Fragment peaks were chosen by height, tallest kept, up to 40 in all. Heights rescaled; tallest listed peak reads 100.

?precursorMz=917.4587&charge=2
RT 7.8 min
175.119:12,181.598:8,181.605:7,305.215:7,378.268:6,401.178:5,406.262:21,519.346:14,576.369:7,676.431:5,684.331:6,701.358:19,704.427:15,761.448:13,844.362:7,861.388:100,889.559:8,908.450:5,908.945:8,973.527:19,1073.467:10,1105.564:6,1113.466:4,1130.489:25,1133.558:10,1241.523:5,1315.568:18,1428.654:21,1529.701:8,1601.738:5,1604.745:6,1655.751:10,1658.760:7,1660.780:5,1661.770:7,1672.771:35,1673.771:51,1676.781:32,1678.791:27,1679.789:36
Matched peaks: 175.119 y_1 +R, 701.358 y_6, 861.388 y_7 +C(+57.02), 1073.467 y_9 +PD, 1130.489 y_10 +G, 1315.568 y_12 +GQ, 1428.654 y_13 +L, 406.262 b_1 +(+304.21)-T, 519.346 b_2 +L, 576.369 b_3 +G, 704.427 b_4 +Q, 761.448 b_5 +G, 973.527 b_7 +PD, 1133.558 b_8 +C(+57.02), 401.178 y_3-NH3, 684.331 y_6-NH3, 844.362 y_7-NH3, 1113.466 y_10-NH3, 1241.523 y_11-NH3, 378.268 a_1, 676.431 a_4, 1105.564 a_8, 908.450 precursor-H2O^2+, 908.945 precursor-NH3^2+, 305.215 intact tag
Likeliest peptide: (+304.21)-TLGQGPDC(+57.02)PSVNER, probability 0.99
Formula: C69[13C]7H125N21[15N]2O27S | Calculated monoisotopic mass: 1832.9012 Da | Mass error: +0.9 ppm | Bonds covered: 8 of 13 | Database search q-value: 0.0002 | Species: Mus musculus | Neutral mass: 1832.903 Da | Order taken from the database: P6-D7, P9-E13

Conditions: Organism(s): Mus musculus. Sample details: multiplex: pooled TMTpro-16plex channels of mixed experimental conditions. The peptides result from digestion with trypsin. The instrument in this experiment was Orbitrap Eclipse; ions were fragmented by HCD.